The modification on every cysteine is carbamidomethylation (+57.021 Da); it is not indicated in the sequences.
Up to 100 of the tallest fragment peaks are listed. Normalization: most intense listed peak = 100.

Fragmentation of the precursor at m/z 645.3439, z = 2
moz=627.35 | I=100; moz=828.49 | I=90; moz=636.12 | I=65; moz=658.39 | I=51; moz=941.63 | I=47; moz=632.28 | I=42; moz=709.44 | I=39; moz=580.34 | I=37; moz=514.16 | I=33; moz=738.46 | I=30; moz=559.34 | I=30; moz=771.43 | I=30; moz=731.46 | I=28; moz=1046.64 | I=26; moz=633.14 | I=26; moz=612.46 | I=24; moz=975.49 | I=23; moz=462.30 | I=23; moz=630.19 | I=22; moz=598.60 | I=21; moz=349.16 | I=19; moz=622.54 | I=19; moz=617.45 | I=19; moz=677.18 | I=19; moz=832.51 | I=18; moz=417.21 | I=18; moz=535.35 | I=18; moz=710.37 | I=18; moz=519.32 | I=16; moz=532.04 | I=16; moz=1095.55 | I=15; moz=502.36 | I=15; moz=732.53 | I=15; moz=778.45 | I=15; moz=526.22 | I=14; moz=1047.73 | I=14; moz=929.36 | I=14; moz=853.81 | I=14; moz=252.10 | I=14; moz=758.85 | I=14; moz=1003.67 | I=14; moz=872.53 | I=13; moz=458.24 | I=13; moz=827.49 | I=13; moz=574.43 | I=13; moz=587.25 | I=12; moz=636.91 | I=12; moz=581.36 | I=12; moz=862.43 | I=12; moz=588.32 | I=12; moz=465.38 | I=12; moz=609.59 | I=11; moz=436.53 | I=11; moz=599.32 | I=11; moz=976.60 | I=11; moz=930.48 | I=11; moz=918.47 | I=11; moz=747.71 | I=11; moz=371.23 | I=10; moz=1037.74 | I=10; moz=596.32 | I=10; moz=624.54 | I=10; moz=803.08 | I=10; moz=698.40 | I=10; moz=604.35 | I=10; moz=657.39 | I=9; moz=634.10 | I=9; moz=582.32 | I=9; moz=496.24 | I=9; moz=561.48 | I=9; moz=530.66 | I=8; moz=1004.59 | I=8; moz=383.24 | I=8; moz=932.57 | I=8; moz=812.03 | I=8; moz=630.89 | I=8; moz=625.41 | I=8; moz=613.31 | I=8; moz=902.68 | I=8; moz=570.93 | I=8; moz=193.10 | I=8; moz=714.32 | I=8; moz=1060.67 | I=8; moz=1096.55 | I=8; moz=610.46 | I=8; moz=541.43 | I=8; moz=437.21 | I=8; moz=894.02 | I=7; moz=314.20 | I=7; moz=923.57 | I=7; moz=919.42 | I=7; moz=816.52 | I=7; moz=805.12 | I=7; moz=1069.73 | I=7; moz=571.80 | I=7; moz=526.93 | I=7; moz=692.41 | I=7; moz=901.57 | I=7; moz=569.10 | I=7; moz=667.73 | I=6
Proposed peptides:
  GYQLGIVTSDTK[+8.0142], 99%
Protein: Haloacid dehalogenase-like hydrolase (NWMN_0517, A0A0H3K6G3) | Observed mass: 1288.673 Da
Matched peaks:
- a2, 193.10
- b3, 349.16
- y3, 371.23
- y4, 458.24
- b4, 462.30
- b5-NH3, 502.36
- b5, 519.32
- y10 2+, 535.35
- y5-H2O, 541.43
- y5, 559.34
- b6, 632.28
- parent-H2O 2+, 636.12
- y6, 658.39
- b7, 731.46
- b7 13C, 732.53
- y7, 771.43
- y8, 828.49
- b8, 832.51
- b9-H2O, 901.57
- y9-H2O, 923.57
- y9, 941.63
- y10, 1069.73

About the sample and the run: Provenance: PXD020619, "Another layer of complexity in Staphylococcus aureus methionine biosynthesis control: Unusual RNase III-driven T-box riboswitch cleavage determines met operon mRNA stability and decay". The sample analysed here came from Staphylococcus aureus subsp. aureus str. Newman. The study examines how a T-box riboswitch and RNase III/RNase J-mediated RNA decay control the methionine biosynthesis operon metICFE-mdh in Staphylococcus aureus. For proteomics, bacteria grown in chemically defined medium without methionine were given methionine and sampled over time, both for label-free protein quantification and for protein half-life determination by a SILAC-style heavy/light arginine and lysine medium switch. Digest: trypsin. Frag. method: CID. MS2 resolution: low (0.5 m/z tolerance).